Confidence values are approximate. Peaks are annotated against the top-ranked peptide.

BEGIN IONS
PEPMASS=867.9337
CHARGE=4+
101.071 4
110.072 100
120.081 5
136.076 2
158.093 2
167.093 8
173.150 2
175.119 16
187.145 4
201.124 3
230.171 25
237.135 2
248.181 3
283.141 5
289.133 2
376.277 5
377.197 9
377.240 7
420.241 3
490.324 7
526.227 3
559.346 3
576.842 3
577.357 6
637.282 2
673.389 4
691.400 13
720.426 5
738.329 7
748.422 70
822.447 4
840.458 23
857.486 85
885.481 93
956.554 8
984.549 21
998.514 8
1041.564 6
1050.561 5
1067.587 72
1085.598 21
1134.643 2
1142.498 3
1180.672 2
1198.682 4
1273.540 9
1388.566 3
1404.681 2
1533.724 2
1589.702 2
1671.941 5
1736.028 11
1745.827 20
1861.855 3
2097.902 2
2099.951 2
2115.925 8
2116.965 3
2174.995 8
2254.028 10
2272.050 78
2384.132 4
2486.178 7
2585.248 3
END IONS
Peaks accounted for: 110.07 -> imm H, 885.48 -> b6, 857.49 -> a6, 1067.59 -> b8-H2O, 748.42 -> b5, 230.17 -> whole tag, 984.55 -> b7, 1085.60 -> b8, 1745.83 -> y12, 175.12 -> y1, 691.40 -> b4, 2254.03 -> y17-NH3, 377.20 -> y3, 1273.54 -> y10, 956.55 -> a7, 738.33 -> y6, 490.32 -> b2, 377.24 -> b1, 577.36 -> b3, 120.08 -> imm F, 283.14 -> PGQ internal, 720.43 -> a5, 2384.13 -> y18, 673.39 -> b4-H2O, 1198.68 -> b9, 101.07 -> imm Q, 526.23 -> PGQQD internal, 1142.50 -> y9, 2116.97 -> y15, 201.12 -> LS internal, 559.35 -> b3-H2O, 1388.57 -> y11, 158.09 -> y1-NH3, 1180.67 -> b9-H2O, 237.14 -> HV internal, 2099.95 -> y15-NH3, 289.13 -> y2-NH3, 637.28 -> y5
Peptide matches:
* [TMT6plex]-FLSNGHVTIPGQQDK[TMT6plex]DMFQETMEAMR 99%
Elemental formula: C144[13C]8H240N38[15N]2O46S3; Calculated monoisotopic mass: 3467.7042 Da; Precursor mass error: +0.4 ppm; Species: Homo sapiens; Measured neutral mass: 3467.706 Da

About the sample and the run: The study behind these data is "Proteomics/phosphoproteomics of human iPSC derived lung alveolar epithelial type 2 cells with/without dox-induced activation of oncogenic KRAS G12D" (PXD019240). In terms of species, the sample is from Homo sapiens. Sample conditions: strain: iPSC line with NKX2-1 GFP and SFTPC tdTomato reporters; material: iPSC-derived alveolar epithelial type 2 cells; genotype: doxycycline-inducible KRAS G12D in AAVS1; extract: whole proteome; tmt mix: doxycycline vs vehicle. Digest: trypsin. What were the spectra measured on? Q Exactive HF-X. Where isotope peaks gave a fragment's charge, it was converted to its singly charged m/z.